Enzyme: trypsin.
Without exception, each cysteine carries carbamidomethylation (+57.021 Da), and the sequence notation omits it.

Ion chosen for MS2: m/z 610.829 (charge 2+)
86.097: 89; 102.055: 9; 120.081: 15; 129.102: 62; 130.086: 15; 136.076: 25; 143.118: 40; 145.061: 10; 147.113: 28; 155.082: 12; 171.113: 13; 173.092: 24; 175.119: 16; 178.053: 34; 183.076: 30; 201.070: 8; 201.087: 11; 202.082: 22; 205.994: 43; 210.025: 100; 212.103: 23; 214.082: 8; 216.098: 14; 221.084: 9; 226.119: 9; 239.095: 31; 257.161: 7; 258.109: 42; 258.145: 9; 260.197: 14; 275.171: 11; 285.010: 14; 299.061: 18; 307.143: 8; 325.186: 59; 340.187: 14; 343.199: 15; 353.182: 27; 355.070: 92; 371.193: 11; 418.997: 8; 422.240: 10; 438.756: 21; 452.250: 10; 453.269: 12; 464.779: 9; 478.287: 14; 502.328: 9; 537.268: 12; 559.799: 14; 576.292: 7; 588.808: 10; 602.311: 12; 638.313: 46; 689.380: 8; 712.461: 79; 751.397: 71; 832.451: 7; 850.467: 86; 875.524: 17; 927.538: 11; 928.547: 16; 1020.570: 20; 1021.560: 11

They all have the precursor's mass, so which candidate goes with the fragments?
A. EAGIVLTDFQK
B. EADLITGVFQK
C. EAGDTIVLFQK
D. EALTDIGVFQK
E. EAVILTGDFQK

Option A. Counting the matched b and y ions gives 11 for A, 7 for B, 6 for C, 5 for D and 6 for E.

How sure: 99%
Matched peaks:
147.113 → y1
275.171 → y2
422.240 → y3
537.268 → y4
638.313 → y5
751.397 → y6
850.467 → y7
1020.570 → y9
201.087 → b2
258.109 → b3
371.193 → b4
129.102 → y1-H2O
130.086 → y1-NH3
257.161 → y2-H2O
258.145 → y2-NH3
832.451 → y7-H2O
183.076 → b2-H2O
353.182 → b4-H2O
452.250 → b5-H2O
102.055 → a1
173.092 → a2
343.199 → a4
602.311 → p-NH3²⁺
86.097 → imm. L/I
120.081 → imm. F